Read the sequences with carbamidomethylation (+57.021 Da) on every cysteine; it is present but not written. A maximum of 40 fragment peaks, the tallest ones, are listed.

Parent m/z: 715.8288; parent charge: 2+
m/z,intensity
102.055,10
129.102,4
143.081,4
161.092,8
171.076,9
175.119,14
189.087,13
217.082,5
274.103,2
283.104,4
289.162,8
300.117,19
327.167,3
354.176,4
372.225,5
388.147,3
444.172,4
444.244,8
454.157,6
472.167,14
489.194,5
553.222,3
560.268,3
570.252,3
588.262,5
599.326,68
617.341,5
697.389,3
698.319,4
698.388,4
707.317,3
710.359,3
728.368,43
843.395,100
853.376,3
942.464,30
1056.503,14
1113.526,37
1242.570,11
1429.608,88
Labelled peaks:
843.395	y7
599.326	y5
728.368	y6
1113.526	y10
942.464	y8
300.117	b3-H2O
1056.503	y9
472.167	b5-NH3
175.119	y1
189.087	b2
1242.570	y11
102.055	immonium E
171.076	b2-H2O
161.092	a2
289.162	y2
217.082	internal SE
489.194	b5
588.262	b6
388.147	internal SEGN
710.359	y6-H2O
570.252	b6-H2O
560.268	a6
707.317	parent-NH3^2
274.103	internal SEG
Best candidate: TSEGNVDEPNVNR
P(correct): 99%
Modifications: none
Formula: C56H91N19O25
Calculated mass: 1429.6433 Da
Precursor error: -0.2 ppm
Backbone bonds with an ion: 9 of 12
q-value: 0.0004
Protein match: Nuclear pore complex protein Nup50d (NbNup50d, W6JPQ8)
Position in protein: 130-142
Order not fixed by the main ion series: T1-S2, P9-V11

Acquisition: The sample comes from Nicotiana benthamiana. Sample conditions: material: leaf nuclear fractions and isolated Cajal bodies; extract: fluorescence-activated sorted nuclei and particles, crosslink reversed; method: label-free, Orbitrap Exploris 480, top20 HCD; pooled peak list. enzyme=trypsin. The peak lists were processed by MaxQuant, which moves fragments of known charge to their 1+ m/z.